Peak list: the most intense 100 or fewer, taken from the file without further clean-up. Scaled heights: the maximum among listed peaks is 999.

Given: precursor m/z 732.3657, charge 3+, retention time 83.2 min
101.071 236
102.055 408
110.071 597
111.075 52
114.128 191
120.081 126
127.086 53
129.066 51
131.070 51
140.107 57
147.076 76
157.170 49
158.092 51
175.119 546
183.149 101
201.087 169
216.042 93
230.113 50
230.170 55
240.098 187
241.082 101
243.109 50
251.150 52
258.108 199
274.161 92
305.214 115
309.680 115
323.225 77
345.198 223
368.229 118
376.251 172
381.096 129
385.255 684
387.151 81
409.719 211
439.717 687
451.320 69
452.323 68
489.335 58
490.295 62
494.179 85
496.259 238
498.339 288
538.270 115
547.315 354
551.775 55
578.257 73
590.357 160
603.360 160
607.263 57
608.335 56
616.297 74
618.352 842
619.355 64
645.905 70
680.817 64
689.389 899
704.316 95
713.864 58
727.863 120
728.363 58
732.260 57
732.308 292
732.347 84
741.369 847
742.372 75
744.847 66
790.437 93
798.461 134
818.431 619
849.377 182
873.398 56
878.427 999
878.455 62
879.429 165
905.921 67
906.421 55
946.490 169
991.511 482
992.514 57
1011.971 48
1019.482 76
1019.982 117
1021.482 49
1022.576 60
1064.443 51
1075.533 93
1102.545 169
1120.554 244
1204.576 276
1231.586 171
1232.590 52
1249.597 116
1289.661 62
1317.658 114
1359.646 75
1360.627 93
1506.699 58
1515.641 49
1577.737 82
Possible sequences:
1. [TMTpro]-AGGGAAEQEELHY[Phospho]IPIR	near certain, 99%
PTMs: a TMTpro tag on the N-terminus and phosphorylation on Y13; Monoisotopic mass: 2194.0744 Da; Intensity explained: 80%; Backbone bonds with an ion: 14 of 16; Source protein: Serine/threonine-protein kinase Nek9 (NEK9, Q8TD19); Protein positions: 40-56; Protein's organism: Homo sapiens; Measured neutral mass: 2194.075 Da; Order not shown by the fragments: P15-I16
Explained peaks: 101.071 (immonium Q); 102.055 (immonium E); 110.071 (immonium H); 111.075 (immonium H 13C); 129.066 (internal GA); 158.092 (y1-NH3); 175.119 (y1); 201.087 (internal AE); 216.042 (immonium Y(ph)); 230.113 (internal EQ-CO); 240.098 (internal EQ-H2O); 243.109 (internal GGGA); 251.150 (internal LH); 258.108 (internal EQ); 305.214 (whole tag); 368.229 (y3-NH3); 376.251 (b1); 381.096 (internal HY[Phospho]); 385.255 (y3); 387.151 (internal EQE); 439.717 (y6++); 490.295 (b3); 494.179 (internal LHY[Phospho]); 496.259 (y7++); 498.339 (y4); 547.315 (b4); 551.775 (y8-H2O++); 590.357 (a5); 607.263 (internal LHY[Phospho]I); 616.297 (y9-H2O++); 618.352 (b5); 619.355 (b5 13C); 680.817 (y10-NH3++); 689.389 (b6); 727.863 (b12++); 728.363 (b12++ 13C); 741.369 (y5); 742.372 (y5 13C); 744.847 (y11-H2O++); 790.437 (a7); 818.431 (b7); 849.377 (b13++); 873.398 (y15-NH3++); 878.427 (y6); 879.429 (y6 13C); 905.921 (b14++); 906.421 (b14++ 13C); 946.490 (b8); 991.511 (y7); 992.514 (y7 13C); 1075.533 (b9); 1102.545 (y8-H2O); 1120.554 (y8); 1204.576 (b10); 1231.586 (y9-H2O); 1232.590 (y9-H2O 13C); 1249.597 (y9); 1289.661 (a11); 1317.658 (b11); 1359.646 (y10-H2O); 1360.627 (y10-NH3); 1506.699 (y11); 1577.737 (y12)

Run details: Derived from Homo sapiens. Protease for the digest: trypsin. Instrument and fragmentation method: Orbitrap Exploris 480, HCD.